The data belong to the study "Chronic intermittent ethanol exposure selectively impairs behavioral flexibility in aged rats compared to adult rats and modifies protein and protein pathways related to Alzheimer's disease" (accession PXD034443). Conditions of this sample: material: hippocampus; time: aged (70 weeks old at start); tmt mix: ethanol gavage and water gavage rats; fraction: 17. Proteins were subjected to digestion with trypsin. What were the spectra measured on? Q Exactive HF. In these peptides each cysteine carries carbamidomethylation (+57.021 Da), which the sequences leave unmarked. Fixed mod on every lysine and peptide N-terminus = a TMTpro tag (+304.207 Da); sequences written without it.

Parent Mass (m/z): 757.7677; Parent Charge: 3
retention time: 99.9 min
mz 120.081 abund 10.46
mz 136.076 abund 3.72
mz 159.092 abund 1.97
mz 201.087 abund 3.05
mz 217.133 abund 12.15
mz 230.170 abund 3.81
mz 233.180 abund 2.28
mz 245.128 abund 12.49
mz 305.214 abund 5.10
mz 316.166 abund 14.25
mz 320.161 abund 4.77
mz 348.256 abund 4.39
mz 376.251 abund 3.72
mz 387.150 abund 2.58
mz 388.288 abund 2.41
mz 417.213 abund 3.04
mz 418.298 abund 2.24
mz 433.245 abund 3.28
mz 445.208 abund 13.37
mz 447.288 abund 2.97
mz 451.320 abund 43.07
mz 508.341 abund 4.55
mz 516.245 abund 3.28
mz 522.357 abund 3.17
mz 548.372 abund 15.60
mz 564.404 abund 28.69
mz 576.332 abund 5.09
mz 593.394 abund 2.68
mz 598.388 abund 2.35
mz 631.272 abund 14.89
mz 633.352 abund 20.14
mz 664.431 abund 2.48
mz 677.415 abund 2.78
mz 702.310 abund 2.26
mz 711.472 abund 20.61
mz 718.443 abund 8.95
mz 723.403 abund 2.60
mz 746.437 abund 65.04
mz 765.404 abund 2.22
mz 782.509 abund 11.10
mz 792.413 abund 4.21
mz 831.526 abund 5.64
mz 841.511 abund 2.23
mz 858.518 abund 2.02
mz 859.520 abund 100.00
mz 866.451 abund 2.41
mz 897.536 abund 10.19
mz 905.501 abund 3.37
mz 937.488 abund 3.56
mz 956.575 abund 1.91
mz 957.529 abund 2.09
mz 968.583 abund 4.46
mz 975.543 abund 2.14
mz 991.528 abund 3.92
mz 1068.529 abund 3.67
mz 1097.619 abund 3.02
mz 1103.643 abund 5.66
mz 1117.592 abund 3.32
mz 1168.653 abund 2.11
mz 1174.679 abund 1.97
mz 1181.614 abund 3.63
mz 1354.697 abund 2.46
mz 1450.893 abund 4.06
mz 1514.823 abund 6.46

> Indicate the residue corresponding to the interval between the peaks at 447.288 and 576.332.
That is a gap of 129.044, so it matches glutamate (E) (residue mass 129.043).

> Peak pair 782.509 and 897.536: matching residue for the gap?
The difference is 115.027, which corresponds to aspartate (D), residue mass 115.027.

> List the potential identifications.
AAEGLLPFAEADAFLK
Est. probability: 99%

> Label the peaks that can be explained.
120.081 immonium F
201.087 AE internal
217.133 PF-28 internal
245.128 PF internal
305.214 intact tag
316.166 PFA internal
348.256 a1
376.251 b1
387.150 AEAD internal
445.208 PFAE internal
447.288 b2
451.320 y1
516.245 PFAEA internal
564.404 y2
576.332 b3
631.272 PFAEAD internal
633.352 b4
711.472 y3
718.443 a5
746.437 b5
782.509 y4
831.526 a6
841.511 b6-18
859.520 b6
897.536 y5
956.575 b7
968.583 y6
1097.619 y7
1103.643 b8
1168.653 y8
1174.679 b9

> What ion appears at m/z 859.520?
m/z 859.520 is identified as b6, representing the first 6 residues (AAEGLL), charge 1+.

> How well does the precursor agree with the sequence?
The computed m/z is 757.7675; the error is therefore +0.2 ppm.

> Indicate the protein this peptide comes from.
MAP7 domain-containing protein 1 (Map7d1, A0A8I5ZM56), residues 821 to 836.